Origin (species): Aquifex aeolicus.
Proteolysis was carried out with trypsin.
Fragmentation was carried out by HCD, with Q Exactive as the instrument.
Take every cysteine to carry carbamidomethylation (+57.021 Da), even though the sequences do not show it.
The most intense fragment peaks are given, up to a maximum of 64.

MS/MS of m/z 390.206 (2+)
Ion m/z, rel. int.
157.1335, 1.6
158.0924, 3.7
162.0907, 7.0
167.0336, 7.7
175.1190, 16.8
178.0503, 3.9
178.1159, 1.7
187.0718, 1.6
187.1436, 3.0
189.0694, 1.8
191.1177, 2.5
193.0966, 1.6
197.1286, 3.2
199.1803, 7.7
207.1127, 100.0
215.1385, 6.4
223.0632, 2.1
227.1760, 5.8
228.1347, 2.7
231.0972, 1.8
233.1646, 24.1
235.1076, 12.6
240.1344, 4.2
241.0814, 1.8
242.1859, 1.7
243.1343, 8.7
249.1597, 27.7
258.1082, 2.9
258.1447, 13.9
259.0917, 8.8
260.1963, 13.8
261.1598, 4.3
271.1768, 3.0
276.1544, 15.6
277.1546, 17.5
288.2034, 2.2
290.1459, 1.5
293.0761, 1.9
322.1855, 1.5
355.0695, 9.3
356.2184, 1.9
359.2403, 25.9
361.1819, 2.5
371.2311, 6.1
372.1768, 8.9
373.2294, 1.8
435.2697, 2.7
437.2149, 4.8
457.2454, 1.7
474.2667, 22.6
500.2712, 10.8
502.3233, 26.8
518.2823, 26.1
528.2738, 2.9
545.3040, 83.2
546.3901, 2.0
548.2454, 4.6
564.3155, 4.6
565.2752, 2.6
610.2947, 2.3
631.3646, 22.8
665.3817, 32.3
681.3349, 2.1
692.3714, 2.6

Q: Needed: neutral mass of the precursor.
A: It is 778.397 Da, since (m/z − 1.00728) × 2 gives that value.

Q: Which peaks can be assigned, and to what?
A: 158.09 y1-NH3, 175.12 y1, 187.07 internal-AD, 207.11 a2, 235.11 b2, 258.11 internal-ADA, 271.18 y2-NH3, 288.20 y2, 359.24 y3, 457.25 y4-NH3, 474.27 y4, 528.27 y5-NH3, 545.30 y5, 692.37 y6

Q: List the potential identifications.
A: SFADALR, probability 99%